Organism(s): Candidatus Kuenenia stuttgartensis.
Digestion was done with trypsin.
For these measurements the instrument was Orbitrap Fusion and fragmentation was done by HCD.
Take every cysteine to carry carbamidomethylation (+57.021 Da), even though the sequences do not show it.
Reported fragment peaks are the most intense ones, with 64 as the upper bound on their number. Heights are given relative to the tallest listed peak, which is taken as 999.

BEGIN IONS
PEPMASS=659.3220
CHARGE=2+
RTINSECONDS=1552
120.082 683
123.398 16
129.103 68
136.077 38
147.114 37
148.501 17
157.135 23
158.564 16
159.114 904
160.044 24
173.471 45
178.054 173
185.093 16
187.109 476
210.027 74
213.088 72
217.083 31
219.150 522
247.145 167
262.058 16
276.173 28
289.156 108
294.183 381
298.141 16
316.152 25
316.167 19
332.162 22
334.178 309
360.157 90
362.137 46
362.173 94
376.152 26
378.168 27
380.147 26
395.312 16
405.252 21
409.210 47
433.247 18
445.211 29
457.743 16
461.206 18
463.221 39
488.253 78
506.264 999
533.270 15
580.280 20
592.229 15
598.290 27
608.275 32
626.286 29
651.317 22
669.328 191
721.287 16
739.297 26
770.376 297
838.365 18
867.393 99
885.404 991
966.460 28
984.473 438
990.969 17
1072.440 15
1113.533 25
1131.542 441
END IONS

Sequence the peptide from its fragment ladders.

Neutral mass 1316.629 Da (precursor m/z 659.3220, 2+).

Start at 19.018 (water plus a proton) and follow the y series from the C-terminus:
y1 147.114: +128.096 = K
y2 294.183: +147.069 = F
y3 409.210: +115.027 = D
y4 506.264: +97.054 = P
y5 669.328: +163.064 = Y
y6 770.376: +101.048 = T
y7 885.404: +115.028 = D
y8 984.473: +99.069 = V
y9 1131.542: +147.069 = F
The last y ion falls 186.09 short of MH+, which corresponds to possibly W, or S + V

From the N-terminus, the b series, with one proton (1.007) as its origin:
b2 187.109: +186.102 = possibly S + V
b3 334.178: +147.069 = F
b4 433.247: +99.069 = V

Result: <186.102>FVDTYPDFK, incomplete where a mass is shown.

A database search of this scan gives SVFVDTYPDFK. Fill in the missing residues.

SV accounts for the 186.102 gap (calc. 186.100).
Peptide mass: 1316.629 Da (calculated).

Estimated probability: 99%
Ion assignments: 120.082: imm. F; 129.103: y1-H2O; 136.077: imm. Y; 147.114: y1; 159.114: a2; 185.093: internal PD-CO; 187.109: b2; 213.088: internal PD; 217.083: internal DT; 219.150: internal VF-CO; 247.145: internal VF; 276.173: y2-H2O; 294.183: y2; 298.141: internal VDT-H2O; 316.152: internal VDT; 316.167: b3-H2O; 334.178: b3; 360.157: internal PDF; 362.137: internal DTY-H2O; 362.173: internal FVD; 376.152: internal YPD; 380.147: internal DTY; 405.252: a4; 409.210: y3; 433.247: b4; 463.221: internal FVDT; 488.253: y4-H2O; 506.264: y4; 651.317: y5-H2O; 669.328: y5; 770.376: y6; 867.393: y7-H2O; 885.404: y7; 966.460: y8-H2O; 984.473: y8; 1113.533: y9-H2O; 1131.542: y9